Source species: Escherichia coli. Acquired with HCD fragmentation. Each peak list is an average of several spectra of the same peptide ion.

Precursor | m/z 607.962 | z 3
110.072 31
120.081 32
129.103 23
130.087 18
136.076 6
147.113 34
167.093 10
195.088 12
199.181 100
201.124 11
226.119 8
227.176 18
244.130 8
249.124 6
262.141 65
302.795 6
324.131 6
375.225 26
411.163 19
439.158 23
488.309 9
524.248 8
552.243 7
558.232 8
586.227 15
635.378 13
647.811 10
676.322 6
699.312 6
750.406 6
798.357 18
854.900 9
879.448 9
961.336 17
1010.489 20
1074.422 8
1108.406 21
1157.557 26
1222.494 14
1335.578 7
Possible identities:
#1 LLDEGHFMEDFLIDK, probability 0.99
Modified residues: none; Molecular formula: C83H124N18O26S; Monoisotopic mass: 1820.8655 Da; Backbone bonds with an ion: 13 of 14; Order not fixed by the main ion series: D3-E4
Peak labels:
- H immonium, 110.07
- F immonium, 120.08
- y1-H2O, 129.10
- y1-NH3, 130.09
- y1, 147.11
- int GH-CO, 167.09
- int GH, 195.09
- a2, 199.18
- b2, 227.18
- y2-H2O, 244.13
- y2, 262.14
- int EGH, 324.13
- y3, 375.23
- int DEGH, 439.16
- y4, 488.31
- y5, 635.38
- y10++, 647.81
- y11++, 676.32
- y6, 750.41
- y13++, 798.36
- y14++, 854.90
- y7, 879.45
- y8, 1010.49
- y9, 1157.56